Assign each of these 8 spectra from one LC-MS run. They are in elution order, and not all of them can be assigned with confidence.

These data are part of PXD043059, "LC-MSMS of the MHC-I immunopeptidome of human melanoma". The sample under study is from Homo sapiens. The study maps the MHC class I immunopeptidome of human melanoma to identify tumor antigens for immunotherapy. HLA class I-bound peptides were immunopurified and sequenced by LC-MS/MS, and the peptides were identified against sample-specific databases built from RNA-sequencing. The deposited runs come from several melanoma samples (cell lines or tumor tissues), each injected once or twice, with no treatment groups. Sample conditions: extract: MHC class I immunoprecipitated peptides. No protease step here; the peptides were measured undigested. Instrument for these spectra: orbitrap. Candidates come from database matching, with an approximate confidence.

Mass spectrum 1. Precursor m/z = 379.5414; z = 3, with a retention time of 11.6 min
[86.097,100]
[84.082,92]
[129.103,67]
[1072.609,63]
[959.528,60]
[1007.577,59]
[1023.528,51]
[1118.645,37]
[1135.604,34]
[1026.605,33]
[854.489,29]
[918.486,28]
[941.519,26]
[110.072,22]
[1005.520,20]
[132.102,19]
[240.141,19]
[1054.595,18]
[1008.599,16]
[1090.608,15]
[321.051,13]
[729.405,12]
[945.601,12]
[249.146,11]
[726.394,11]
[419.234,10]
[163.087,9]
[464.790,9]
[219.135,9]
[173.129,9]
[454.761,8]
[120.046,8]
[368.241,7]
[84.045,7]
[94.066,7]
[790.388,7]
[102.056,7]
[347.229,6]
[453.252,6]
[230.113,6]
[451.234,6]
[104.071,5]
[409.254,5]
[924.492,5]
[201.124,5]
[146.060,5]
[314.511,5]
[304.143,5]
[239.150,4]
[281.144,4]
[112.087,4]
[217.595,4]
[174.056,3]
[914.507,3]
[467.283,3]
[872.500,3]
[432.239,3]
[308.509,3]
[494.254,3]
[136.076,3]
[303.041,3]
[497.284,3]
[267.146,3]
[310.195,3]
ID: RM[Oxidation]KETQKSI
Confidence: secure
Other contenders: none close
Cleavages seen: 6 of 8; Stretches of unproven order: R1-M2, T5-Q6
Assigned peaks:
[86.097,100] imm(L/I)
[84.082,92] imm(K-NH3)
[129.103,67] none
[1072.609,63] none
[959.528,60] none
[1007.577,59] none
[1023.528,51] none
[1118.645,37] none
[1135.604,34] none
[1026.605,33] none
[854.489,29] b7-CH4SO
[918.486,28] b7
[941.519,26] b8-CH4SO
[110.072,22] none
[1005.520,20] b8
[132.102,19] y1
[240.141,19] none
[1054.595,18] none
[1008.599,16] none
[1090.608,15] none
[321.051,13] none
[729.405,12] none
[945.601,12] none
[249.146,11] none
[726.394,11] b6-CH4SO
[419.234,10] none
[163.087,9] none
[464.790,9] none
[219.135,9] y2
[173.129,9] none
[454.761,8] none
[120.046,8] none
[368.241,7] b3-CH4SO
[84.045,7] imm(E-H2O)
[94.066,7] none
[790.388,7] b6
[102.056,7] imm(E)
[347.229,6] y3
[453.252,6] none
[230.113,6] none
[451.234,6] b7-NH3(2+)
[104.071,5] none
[409.254,5] none
[924.492,5] none
[201.124,5] y2-H2O
[146.060,5] none
[314.511,5] none
[304.143,5] b2
[239.150,4] none
[281.144,4] b4(2+)
[112.087,4] imm(R-NH3)
[217.595,4] none
[174.056,3] none
[914.507,3] none
[467.283,3] none
[872.500,3] none
[432.239,3] b3
[308.509,3] none
[494.254,3] b8-H2O(2+)
[136.076,3] none
[303.041,3] none
[497.284,3] b4-CH4SO
[267.146,3] none
[310.195,3] none

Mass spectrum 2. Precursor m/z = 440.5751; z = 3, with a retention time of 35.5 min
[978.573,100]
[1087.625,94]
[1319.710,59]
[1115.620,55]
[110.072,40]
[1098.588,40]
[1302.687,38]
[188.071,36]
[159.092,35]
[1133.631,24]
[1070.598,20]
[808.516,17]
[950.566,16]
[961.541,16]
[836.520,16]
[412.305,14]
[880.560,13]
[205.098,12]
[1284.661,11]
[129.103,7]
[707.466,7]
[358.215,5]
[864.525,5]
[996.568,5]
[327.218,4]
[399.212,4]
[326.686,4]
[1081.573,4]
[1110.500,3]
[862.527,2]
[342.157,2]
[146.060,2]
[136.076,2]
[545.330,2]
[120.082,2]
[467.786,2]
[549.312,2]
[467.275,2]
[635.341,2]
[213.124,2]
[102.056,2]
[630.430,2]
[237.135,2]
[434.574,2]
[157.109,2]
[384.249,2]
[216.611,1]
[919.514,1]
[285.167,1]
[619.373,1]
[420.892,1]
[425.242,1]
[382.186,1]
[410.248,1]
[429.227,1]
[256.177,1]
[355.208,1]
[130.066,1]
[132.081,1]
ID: RQNPRIVNHW
Confidence: secure
Other contenders: none close
Cleavages seen: 6 of 9; Stretches of unproven order: R1-Q2, P4-R5, I6-V7
Assigned peaks:
[978.573,100] b8
[1087.625,94] a9
[1319.710,59] precursor
[1115.620,55] b9
[110.072,40] imm(H)
[1098.588,40] b9-NH3
[1302.687,38] none
[188.071,36] none
[159.092,35] imm(W)
[1133.631,24] none
[1070.598,20] none
[808.516,17] none
[950.566,16] a8
[961.541,16] b8-NH3
[836.520,16] a7
[412.305,14] none
[880.560,13] none
[205.098,12] y1
[1284.661,11] none
[129.103,7] none
[707.466,7] none
[358.215,5] none
[864.525,5] b7
[996.568,5] none
[327.218,4] none
[399.212,4] b3
[326.686,4] b5(2+)
[1081.573,4] none
[1110.500,3] none
[862.527,2] none
[342.157,2] y2
[146.060,2] none
[136.076,2] none
[545.330,2] none
[120.082,2] none
[467.786,2] none
[549.312,2] b9-H2O(2+)
[467.275,2] none
[635.341,2] b5-NH3
[213.124,2] none
[102.056,2] none
[630.430,2] none
[237.135,2] none
[434.574,2] precursor-H2O(3+)
[157.109,2] none
[384.249,2] none
[216.611,1] none
[919.514,1] none
[285.167,1] b2
[619.373,1] none
[420.892,1] none
[425.242,1] none
[382.186,1] b3-NH3
[410.248,1] none
[429.227,1] none
[256.177,1] none
[355.208,1] none
[130.066,1] none
[132.081,1] none

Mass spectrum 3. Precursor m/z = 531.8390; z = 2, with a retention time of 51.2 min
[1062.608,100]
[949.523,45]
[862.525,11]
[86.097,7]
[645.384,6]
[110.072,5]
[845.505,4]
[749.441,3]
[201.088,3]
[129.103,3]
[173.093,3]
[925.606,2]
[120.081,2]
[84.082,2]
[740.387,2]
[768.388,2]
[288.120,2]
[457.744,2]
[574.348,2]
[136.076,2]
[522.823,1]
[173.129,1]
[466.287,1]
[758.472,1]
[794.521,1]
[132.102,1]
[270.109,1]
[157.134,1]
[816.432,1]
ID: HPDKLKVLL
Confidence: favoured
Other contenders: none close
Assigned peaks:
[1062.608,100] none
[949.523,45] none
[862.525,11] none
[86.097,7] imm(L/I)
[645.384,6] none
[110.072,5] imm(H)
[845.505,4] none
[749.441,3] none
[201.088,3] none
[129.103,3] none
[173.093,3] none
[925.606,2] y8
[120.081,2] none
[84.082,2] imm(K-NH3)
[740.387,2] none
[768.388,2] none
[288.120,2] none
[457.744,2] none
[574.348,2] none
[136.076,2] none
[522.823,1] precursor-H2O(2+)
[173.129,1] none
[466.287,1] b8(2+)
[758.472,1] none
[794.521,1] none
[132.102,1] y1
[270.109,1] none
[157.134,1] none
[816.432,1] none

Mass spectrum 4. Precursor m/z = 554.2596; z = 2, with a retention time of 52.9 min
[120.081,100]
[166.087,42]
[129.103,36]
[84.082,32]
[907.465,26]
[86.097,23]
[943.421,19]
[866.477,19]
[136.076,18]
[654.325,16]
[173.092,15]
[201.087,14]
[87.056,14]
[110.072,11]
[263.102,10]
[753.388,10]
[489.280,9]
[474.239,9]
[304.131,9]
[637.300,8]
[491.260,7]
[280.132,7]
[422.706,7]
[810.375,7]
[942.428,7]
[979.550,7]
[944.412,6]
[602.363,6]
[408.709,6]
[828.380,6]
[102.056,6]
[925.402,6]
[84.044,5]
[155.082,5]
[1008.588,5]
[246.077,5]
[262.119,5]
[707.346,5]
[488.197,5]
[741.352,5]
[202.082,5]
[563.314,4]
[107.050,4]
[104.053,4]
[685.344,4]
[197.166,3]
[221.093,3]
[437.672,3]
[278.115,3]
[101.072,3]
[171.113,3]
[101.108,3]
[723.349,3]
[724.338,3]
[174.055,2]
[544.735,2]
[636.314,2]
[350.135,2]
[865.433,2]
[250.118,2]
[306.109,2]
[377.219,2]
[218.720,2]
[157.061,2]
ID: KTFNYSSNF
Confidence: secure
Other contenders: none close
Cleavages seen: 6 of 8; Stretches of unproven order: K1-F3
Assigned peaks:
[120.081,100] imm(F)
[166.087,42] y1
[129.103,36] none
[84.082,32] imm(K-NH3)
[907.465,26] none
[86.097,23] none
[943.421,19] none
[866.477,19] none
[136.076,18] imm(Y)
[654.325,16] b5
[173.092,15] none
[201.087,14] none
[87.056,14] imm(N)
[110.072,11] none
[263.102,10] y2-NH3
[753.388,10] none
[489.280,9] none
[474.239,9] b4-NH3
[304.131,9] none
[637.300,8] b5-NH3
[491.260,7] b4
[280.132,7] y2
[422.706,7] none
[810.375,7] b7-H2O
[942.428,7] b8
[979.550,7] none
[944.412,6] none
[602.363,6] none
[408.709,6] none
[828.380,6] b7
[102.056,6] none
[925.402,6] b8-NH3
[84.044,5] none
[155.082,5] none
[1008.588,5] none
[246.077,5] none
[262.119,5] y2-H2O
[707.346,5] none
[488.197,5] none
[741.352,5] b6
[202.082,5] int SN
[563.314,4] none
[107.050,4] none
[104.053,4] none
[685.344,4] none
[197.166,3] none
[221.093,3] none
[437.672,3] none
[278.115,3] int NY
[101.072,3] none
[171.113,3] none
[101.108,3] a1
[723.349,3] b6-H2O
[724.338,3] b6-NH3
[174.055,2] none
[544.735,2] none
[636.314,2] b5-H2O
[350.135,2] y3-NH3
[865.433,2] none
[250.118,2] int NY-CO
[306.109,2] none
[377.219,2] b3
[218.720,2] none
[157.061,2] none

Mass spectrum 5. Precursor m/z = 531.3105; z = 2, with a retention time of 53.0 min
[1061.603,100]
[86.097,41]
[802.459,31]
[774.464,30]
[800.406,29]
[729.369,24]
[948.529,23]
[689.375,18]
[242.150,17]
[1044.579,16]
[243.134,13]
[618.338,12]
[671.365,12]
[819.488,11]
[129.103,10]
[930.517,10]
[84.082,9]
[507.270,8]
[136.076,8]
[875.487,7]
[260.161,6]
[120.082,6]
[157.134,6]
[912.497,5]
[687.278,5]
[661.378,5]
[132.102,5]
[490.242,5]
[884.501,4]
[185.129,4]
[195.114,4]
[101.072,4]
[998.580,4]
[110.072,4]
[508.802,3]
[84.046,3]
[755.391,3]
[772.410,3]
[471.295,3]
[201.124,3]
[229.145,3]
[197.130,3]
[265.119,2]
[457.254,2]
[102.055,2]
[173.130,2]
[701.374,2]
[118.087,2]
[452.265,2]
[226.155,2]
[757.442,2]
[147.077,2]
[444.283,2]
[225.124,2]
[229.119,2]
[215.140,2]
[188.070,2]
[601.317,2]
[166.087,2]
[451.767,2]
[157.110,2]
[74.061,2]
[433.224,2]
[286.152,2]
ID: REFGKALQL
Confidence: secure
Other contenders: none close
Cleavages seen: 7 of 8; Stretches of unproven order: R1-E2
Assigned peaks:
[1061.603,100] none
[86.097,41] imm(L/I)
[802.459,31] b7
[774.464,30] a7
[800.406,29] none
[729.369,24] none
[948.529,23] none
[689.375,18] b6
[242.150,17] y2-H2O
[1044.579,16] none
[243.134,13] y2-NH3
[618.338,12] b5
[671.365,12] b6-H2O
[819.488,11] none
[129.103,10] none
[930.517,10] b8
[84.082,9] imm(K-NH3)
[507.270,8] none
[136.076,8] none
[875.487,7] none
[260.161,6] y2
[120.082,6] imm(F)
[157.134,6] none
[912.497,5] none
[687.278,5] none
[661.378,5] a6
[132.102,5] y1
[490.242,5] b4
[884.501,4] none
[185.129,4] none
[195.114,4] none
[101.072,4] imm(Q)
[998.580,4] none
[110.072,4] none
[508.802,3] none
[84.046,3] imm(E-H2O)
[755.391,3] none
[772.410,3] none
[471.295,3] none
[201.124,3] none
[229.145,3] none
[197.130,3] none
[265.119,2] none
[457.254,2] b8-NH3(2+)
[102.055,2] imm(E)
[173.130,2] none
[701.374,2] none
[118.087,2] none
[452.265,2] none
[226.155,2] none
[757.442,2] none
[147.077,2] none
[444.283,2] y4
[225.124,2] none
[229.119,2] none
[215.140,2] none
[188.070,2] none
[601.317,2] b5-NH3
[166.087,2] none
[451.767,2] none
[157.110,2] none
[74.061,2] none
[433.224,2] b3
[286.152,2] b2

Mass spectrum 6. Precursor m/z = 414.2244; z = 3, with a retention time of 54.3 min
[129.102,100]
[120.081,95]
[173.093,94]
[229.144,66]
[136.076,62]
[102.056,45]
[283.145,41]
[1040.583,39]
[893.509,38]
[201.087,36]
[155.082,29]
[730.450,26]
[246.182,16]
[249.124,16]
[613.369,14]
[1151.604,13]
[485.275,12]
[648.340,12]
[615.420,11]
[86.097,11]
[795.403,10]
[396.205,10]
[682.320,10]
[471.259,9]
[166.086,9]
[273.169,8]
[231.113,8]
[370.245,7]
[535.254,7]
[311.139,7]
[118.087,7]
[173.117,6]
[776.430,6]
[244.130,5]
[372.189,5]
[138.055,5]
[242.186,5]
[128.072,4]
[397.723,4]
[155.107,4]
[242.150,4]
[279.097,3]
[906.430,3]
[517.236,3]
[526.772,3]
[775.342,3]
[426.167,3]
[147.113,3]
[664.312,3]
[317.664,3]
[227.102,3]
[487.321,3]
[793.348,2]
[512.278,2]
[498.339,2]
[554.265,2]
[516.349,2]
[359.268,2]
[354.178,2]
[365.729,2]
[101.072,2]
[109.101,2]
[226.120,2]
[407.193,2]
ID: AEFYDKQLKV
Confidence: secure
Other contenders: none close
Cleavages seen: 8 of 9; Stretches of unproven order: A1-E2
Assigned peaks:
[129.102,100] none
[120.081,95] imm(F)
[173.093,94] a2
[229.144,66] none
[136.076,62] imm(Y)
[102.056,45] imm(E)
[283.145,41] int FY-CO
[1040.583,39] y8
[893.509,38] y7
[201.087,36] b2
[155.082,29] none
[730.450,26] y6
[246.182,16] y2
[249.124,16] none
[613.369,14] none
[1151.604,13] y9-H2O
[485.275,12] int DKQL
[648.340,12] none
[615.420,11] y5
[86.097,11] imm(L/I)
[795.403,10] none
[396.205,10] none
[682.320,10] none
[471.259,9] none
[166.086,9] none
[273.169,8] none
[231.113,8] none
[370.245,7] int KQL
[535.254,7] int YDKQ
[311.139,7] int FY
[118.087,7] y1
[173.117,6] none
[776.430,6] none
[244.130,5] int DK
[372.189,5] int DKQ
[138.055,5] none
[242.186,5] int LK
[128.072,4] none
[397.723,4] none
[155.107,4] none
[242.150,4] int QL
[279.097,3] int YD
[906.430,3] none
[517.236,3] none
[526.772,3] none
[775.342,3] none
[426.167,3] int FYD
[147.113,3] none
[664.312,3] none
[317.664,3] none
[227.102,3] none
[487.321,3] y4
[793.348,2] none
[512.278,2] y8-NH3(2+)
[498.339,2] int KQLK
[554.265,2] int FYDK
[516.349,2] none
[359.268,2] y3
[354.178,2] none
[365.729,2] y6(2+)
[101.072,2] imm(Q)
[109.101,2] none
[226.120,2] none
[407.193,2] int YDK

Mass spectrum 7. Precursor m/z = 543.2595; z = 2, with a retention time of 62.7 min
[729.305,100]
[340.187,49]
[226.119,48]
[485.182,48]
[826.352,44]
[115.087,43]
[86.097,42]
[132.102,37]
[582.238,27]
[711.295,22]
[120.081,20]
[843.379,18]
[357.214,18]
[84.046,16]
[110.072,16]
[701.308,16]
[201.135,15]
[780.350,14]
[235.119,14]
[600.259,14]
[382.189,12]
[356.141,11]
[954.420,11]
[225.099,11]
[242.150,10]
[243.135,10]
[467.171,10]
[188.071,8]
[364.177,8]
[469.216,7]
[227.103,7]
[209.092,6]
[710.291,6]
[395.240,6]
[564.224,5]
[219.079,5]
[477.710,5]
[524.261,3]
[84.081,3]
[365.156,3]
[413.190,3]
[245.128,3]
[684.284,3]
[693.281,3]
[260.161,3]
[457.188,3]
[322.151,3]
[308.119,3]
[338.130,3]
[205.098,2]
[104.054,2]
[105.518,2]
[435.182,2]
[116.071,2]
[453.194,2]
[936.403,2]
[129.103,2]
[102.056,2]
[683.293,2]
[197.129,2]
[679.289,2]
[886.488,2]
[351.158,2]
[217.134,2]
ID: FPHSMEPQL
Confidence: secure
Other contenders: none close
Cleavages seen: 7 of 8; Stretches of unproven order: F1-P2
Assigned peaks:
[729.305,100] b6
[340.187,49] y3-NH3
[226.119,48] int PQ
[485.182,48] int HSME
[826.352,44] b7
[115.087,43] none
[86.097,42] imm(L/I)
[132.102,37] y1
[582.238,27] int PHSME
[711.295,22] b6-H2O
[120.081,20] imm(F)
[843.379,18] none
[357.214,18] y3
[84.046,16] imm(E-H2O)
[110.072,16] imm(H)
[701.308,16] a6
[201.135,15] none
[780.350,14] none
[235.119,14] int PH
[600.259,14] b5
[382.189,12] b3
[356.141,11] int HSM
[954.420,11] b8
[225.099,11] int HS
[242.150,10] y2-H2O
[243.135,10] y2-NH3
[467.171,10] none
[188.071,8] none
[364.177,8] b3-H2O
[469.216,7] b4
[227.103,7] int EP
[209.092,6] int EP-H2O
[710.291,6] none
[395.240,6] none
[564.224,5] none
[219.079,5] int SM
[477.710,5] b8(2+)
[524.261,3] none
[84.081,3] none
[365.156,3] b6(2+)
[413.190,3] none
[245.128,3] b2
[684.284,3] none
[693.281,3] none
[260.161,3] y2
[457.188,3] none
[322.151,3] int PHS
[308.119,3] none
[338.130,3] int HSM-H2O
[205.098,2] none
[104.054,2] imm(M)
[105.518,2] none
[435.182,2] none
[116.071,2] none
[453.194,2] int PHSM
[936.403,2] b8-H2O
[129.103,2] none
[102.056,2] imm(E)
[683.293,2] none
[197.129,2] none
[679.289,2] int PHSMEP
[886.488,2] none
[351.158,2] none
[217.134,2] a2

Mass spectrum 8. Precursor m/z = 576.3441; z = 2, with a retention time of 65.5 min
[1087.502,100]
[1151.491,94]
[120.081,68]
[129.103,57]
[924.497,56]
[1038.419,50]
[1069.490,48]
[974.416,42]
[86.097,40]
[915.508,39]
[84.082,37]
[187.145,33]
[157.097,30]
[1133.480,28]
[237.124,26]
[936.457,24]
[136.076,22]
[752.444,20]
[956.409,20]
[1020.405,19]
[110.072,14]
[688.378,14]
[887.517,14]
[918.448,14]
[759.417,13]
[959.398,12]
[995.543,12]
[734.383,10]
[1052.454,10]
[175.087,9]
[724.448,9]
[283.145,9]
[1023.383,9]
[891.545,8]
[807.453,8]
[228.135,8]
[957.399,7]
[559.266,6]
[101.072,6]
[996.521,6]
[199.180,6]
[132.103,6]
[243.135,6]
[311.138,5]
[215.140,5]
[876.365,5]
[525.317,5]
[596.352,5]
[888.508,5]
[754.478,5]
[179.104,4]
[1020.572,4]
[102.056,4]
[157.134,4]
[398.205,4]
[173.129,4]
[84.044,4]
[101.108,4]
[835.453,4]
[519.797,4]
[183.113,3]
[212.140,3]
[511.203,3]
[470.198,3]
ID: KTIQGILHEI
Confidence: favoured
Other contenders: none close
Assigned peaks:
[1087.502,100] none
[1151.491,94] none
[120.081,68] none
[129.103,57] none
[924.497,56] none
[1038.419,50] none
[1069.490,48] none
[974.416,42] none
[86.097,40] imm(L/I)
[915.508,39] none
[84.082,37] imm(K-NH3)
[187.145,33] none
[157.097,30] none
[1133.480,28] none
[237.124,26] none
[936.457,24] none
[136.076,22] none
[752.444,20] none
[956.409,20] none
[1020.405,19] none
[110.072,14] imm(H)
[688.378,14] none
[887.517,14] none
[918.448,14] none
[759.417,13] none
[959.398,12] none
[995.543,12] none
[734.383,10] none
[1052.454,10] none
[175.087,9] none
[724.448,9] none
[283.145,9] none
[1023.383,9] none
[891.545,8] b8
[807.453,8] none
[228.135,8] none
[957.399,7] none
[559.266,6] none
[101.072,6] imm(Q)
[996.521,6] none
[199.180,6] none
[132.103,6] y1
[243.135,6] y2-H2O
[311.138,5] none
[215.140,5] none
[876.365,5] none
[525.317,5] none
[596.352,5] none
[888.508,5] none
[754.478,5] b7
[179.104,4] none
[1020.572,4] none
[102.056,4] imm(E)
[157.134,4] none
[398.205,4] y3
[173.129,4] none
[84.044,4] imm(E-H2O)
[101.108,4] a1
[835.453,4] none
[519.797,4] none
[183.113,3] none
[212.140,3] b2-H2O
[511.203,3] none
[470.198,3] none